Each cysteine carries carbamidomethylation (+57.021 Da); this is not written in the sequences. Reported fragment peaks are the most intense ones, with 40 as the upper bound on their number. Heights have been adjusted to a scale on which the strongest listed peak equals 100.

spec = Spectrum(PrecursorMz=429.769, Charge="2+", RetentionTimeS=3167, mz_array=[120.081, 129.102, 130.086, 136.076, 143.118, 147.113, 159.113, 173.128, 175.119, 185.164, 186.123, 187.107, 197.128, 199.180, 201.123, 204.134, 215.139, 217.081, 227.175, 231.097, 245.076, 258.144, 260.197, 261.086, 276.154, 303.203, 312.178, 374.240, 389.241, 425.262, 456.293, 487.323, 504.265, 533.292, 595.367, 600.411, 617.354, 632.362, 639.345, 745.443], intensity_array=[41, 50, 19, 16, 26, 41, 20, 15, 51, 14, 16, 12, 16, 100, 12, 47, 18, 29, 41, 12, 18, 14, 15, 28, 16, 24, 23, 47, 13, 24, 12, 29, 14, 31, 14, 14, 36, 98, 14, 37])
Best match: ILVGSLEK 99%
Theoretical neutral mass: 857.5222 Da; Stretches of unproven order: G4-S5
Assigned peaks:
129.102 → y1-H2O
130.086 → y1-NH3
147.113 → y1
199.180 → a2
227.175 → b2
258.144 → y2-H2O
276.154 → y2
389.241 → y3
533.292 → y5
632.362 → y6
745.443 → y7

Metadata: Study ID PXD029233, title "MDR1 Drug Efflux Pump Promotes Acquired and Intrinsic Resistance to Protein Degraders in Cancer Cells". Material from Homo sapiens was analysed. Conditions of this sample: strain: SUM159; material: cancer cells; resistance: MZ1-resistant; extract: total proteome. Proteolytic enzyme: trypsin. Fragmented by HCD.